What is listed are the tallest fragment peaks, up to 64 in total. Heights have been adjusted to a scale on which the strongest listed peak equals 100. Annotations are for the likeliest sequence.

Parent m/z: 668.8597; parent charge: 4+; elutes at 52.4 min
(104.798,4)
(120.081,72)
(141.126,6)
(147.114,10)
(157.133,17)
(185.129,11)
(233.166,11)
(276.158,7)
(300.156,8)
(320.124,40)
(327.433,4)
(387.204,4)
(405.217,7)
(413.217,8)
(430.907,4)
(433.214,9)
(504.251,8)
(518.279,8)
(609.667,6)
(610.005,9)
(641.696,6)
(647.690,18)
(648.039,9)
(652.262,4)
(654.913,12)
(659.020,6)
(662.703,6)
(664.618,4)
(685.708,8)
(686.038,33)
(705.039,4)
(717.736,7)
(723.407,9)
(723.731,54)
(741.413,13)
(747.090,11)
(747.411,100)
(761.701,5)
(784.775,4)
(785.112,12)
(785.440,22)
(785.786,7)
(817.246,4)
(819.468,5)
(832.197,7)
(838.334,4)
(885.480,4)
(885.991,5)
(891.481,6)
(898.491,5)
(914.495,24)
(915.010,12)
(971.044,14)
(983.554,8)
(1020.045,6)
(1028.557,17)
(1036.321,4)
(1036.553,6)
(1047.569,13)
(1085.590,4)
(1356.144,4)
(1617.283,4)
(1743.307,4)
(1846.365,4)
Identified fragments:
147.114,y1
276.158,y2
413.217,y3
885.991,y15^2
914.495,y16^2
610.005,y16^3
971.044,y17^2
647.690,y17^3
1028.557,y18^2
686.038,y18^3
723.731,y19^3
747.411,y20^3
785.112,y21^3
320.124,b3
433.214,b4
504.251,b5
1020.045,y18-NH3^2
405.217,a4
664.618,precursor-NH3^4
891.481,precursor^3
157.133,IA-CO internal
185.129,IA internal
300.156,ALD internal
120.081,imm(F)
785.440,y21^3 iso1
Peptide call: GDFIALDLGGSSFRILRVQVN[+0.9840]HEK
Reliability: toss-up
Also possible: GDFIALDLGGSSFRILRVQ[+0.9840]VNHEK, long shot
Protein: Hexokinase-1 (HK1, P19367)
Taxon: Homo sapiens
Measured neutral mass: 2671.410 Da

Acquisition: Organism(s): Homo sapiens. Protease for the digest: trypsin. Method used for fragmentation: HCD.